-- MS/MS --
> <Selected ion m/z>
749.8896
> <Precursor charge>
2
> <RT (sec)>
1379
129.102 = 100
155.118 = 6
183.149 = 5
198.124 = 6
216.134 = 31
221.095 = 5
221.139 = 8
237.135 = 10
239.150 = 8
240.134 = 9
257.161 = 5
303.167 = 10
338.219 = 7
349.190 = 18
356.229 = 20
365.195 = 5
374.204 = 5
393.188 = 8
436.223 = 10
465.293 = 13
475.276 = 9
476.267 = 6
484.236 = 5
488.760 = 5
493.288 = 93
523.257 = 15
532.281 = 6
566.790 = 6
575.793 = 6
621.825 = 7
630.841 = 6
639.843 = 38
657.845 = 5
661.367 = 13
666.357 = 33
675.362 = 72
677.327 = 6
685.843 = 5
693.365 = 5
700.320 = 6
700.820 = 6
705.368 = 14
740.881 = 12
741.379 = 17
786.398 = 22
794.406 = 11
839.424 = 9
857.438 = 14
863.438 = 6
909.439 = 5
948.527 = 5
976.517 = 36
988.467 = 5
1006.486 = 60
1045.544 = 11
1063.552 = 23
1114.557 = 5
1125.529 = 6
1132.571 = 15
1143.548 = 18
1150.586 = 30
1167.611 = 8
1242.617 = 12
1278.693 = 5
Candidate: KQVHPDTGISSKAM
ID confidence: 99%
Modifications: none
Monoisotopic mass: 1497.7610 Da
Matched intensity: 76%
Bonds covered: 13 of 13
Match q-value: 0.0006
Precursor neutral mass: 1497.765 Da
Stretches of unproven order: none
Assigned peaks:
198.124	int(SK-18)
216.134	int(SK)
221.095	y2
237.135	int(VH)
239.150	b2-18
240.134	b2-17
257.161	b2
303.167	int(SSK)
338.219	b3-18
349.190	y3
356.229	b3
365.195	int(QVH)
374.204	int(SSKA)
436.223	y4
465.293	a4
475.276	b4-18
476.267	b4-17
488.760	b9^2
493.288	b4
523.257	y5
532.281	b10^2
566.790	b11-18^2
575.793	b11^2
630.841	b12-18^2
639.843	b12^2
666.357	b13-18^2
675.362	b13^2
677.327	y13-17^2
685.843	y13^2
693.365	y7
705.368	b6
740.881	prec-18^2
741.379	prec-17^2
794.406	y8
863.438	b8
909.439	y9
948.527	a9
976.517	b9
1006.486	y10
1045.544	b10-18
1063.552	b10
1125.529	y11-18
1132.571	b11-18
1143.548	y11
1150.586	b11
1242.617	y12

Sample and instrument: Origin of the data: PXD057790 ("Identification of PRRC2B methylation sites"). Sample source (organism): Homo sapiens. Conditions of this sample: strain: HEK 293T; extract: chymotrypsin digest. Proteolysis was carried out with chymotrypsin. Fragmentation by HCD; spectra measured on Q Exactive.